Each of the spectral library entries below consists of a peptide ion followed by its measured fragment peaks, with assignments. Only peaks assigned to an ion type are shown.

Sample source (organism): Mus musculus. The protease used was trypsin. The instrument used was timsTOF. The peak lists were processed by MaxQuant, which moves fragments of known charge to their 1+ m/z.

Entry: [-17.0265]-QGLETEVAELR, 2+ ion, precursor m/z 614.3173
<pre>
m/z 175.119, Int. 34 [y1]
m/z 254.150, Int. 31 [a3]
m/z 282.144, Int. 31 [b3]
m/z 288.203, Int. 59 [y2]
m/z 300.157, Int. 12 [GLE internal]
m/z 383.194, Int. 6 [a4]
m/z 411.188, Int. 20 [b4]
m/z 417.246, Int. 32 [y3]
m/z 488.284, Int. 100 [y4]
m/z 494.227, Int. 38 [b5-H2O]
m/z 512.234, Int. 17 [b5]
m/z 587.353, Int. 82 [y5]
m/z 623.269, Int. 38 [b6-H2O]
m/z 641.285, Int. 10 [b6]
m/z 698.380, Int. 7 [y6-H2O]
m/z 716.394, Int. 77 [y6]
m/z 722.340, Int. 6 [b7-H2O]
m/z 740.352, Int. 6 [b7]
m/z 817.443, Int. 81 [y7]
</pre>
Probability: 0.99